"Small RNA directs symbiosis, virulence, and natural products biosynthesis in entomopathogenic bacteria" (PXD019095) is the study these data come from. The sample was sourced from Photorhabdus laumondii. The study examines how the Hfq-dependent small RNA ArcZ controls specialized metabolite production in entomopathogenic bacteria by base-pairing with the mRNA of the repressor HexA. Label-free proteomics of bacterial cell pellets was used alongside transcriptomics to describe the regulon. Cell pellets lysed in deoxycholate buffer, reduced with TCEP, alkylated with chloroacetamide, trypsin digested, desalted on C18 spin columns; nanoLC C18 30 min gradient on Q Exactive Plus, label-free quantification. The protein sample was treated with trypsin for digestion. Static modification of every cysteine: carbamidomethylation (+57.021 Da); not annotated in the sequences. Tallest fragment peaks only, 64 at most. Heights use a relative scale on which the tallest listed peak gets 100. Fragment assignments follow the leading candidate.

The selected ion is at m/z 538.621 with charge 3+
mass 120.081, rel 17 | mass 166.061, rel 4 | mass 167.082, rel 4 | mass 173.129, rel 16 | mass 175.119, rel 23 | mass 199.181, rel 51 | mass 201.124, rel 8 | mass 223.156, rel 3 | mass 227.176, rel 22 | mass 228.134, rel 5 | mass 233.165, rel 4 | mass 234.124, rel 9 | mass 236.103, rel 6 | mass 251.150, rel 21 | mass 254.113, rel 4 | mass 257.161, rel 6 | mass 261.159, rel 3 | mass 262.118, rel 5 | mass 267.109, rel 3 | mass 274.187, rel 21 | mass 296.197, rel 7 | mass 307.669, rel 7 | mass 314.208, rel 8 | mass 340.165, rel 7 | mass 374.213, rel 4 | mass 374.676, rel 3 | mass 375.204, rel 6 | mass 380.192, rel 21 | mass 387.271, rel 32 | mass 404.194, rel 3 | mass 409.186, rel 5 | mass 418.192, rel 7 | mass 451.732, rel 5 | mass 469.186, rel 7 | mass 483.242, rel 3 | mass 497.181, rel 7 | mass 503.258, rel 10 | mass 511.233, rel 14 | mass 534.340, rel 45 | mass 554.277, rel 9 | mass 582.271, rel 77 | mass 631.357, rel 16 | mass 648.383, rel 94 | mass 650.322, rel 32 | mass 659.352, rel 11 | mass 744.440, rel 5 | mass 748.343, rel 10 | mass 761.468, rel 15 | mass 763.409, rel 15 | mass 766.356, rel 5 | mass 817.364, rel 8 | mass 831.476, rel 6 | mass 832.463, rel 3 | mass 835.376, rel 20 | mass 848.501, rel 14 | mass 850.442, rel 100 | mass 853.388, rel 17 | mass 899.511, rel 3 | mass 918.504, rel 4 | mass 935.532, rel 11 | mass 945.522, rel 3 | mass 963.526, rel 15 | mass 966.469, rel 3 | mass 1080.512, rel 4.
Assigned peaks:
- 175.119: y1 +R
- 274.187: y2 +V
- 387.271: y3 +I
- 534.340: y4 +F
- 648.383: y5 +N
- 761.468: y6 +L
- 848.501: y7 +S
- 935.532: y8 +S
- 251.150: b2 +LH
- 380.192: b3 +E
- 511.233: b4 +M
- 582.271: b5 +A
- 340.165: b6++ +P
- 766.356: b7 +S
- 853.388: b8 +S
- 966.469: b9 +L
- 1080.512: b10 +N
- 257.161: y2-NH3
- 631.357: y5-NH3
- 744.440: y6-NH3
- 831.476: y7-NH3
- 918.504: y8-NH3
- 748.343: b7-H2O
- 374.676: b7-H2O++
- 835.376: b8-H2O
- 418.192: b8-H2O++
- 223.156: a2
- 483.242: a4
- 554.277: a5
- 173.129: int(SL-CO)
- 201.124: int(SL)
- 228.134: int(LN)
- 233.165: int(FI-CO)
- 234.124: int(NF-CO)
- 261.159: int(FI)
- 262.118: int(NF)
- 267.109: int(HE)
- 375.204: int(LNF)
- 469.186: int(HEMA)
- 120.081: immonium F
Potential peptides:
1) LHEMAPSSLNFIVR: 0.99
Molecular formula: C72H116N20O20S; Calculated monoisotopic mass: 1612.8395 Da; Matched intensity: 64%; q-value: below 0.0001; Precursor neutral mass: 1612.841 Da
Further peaks fit a co-eluting peptide: ILSLFEQAR [z=2] - b2 227.176, b3 314.208, y3 374.213, y4 503.258, y5 650.322, y6 763.409, y7 850.442, y8 963.526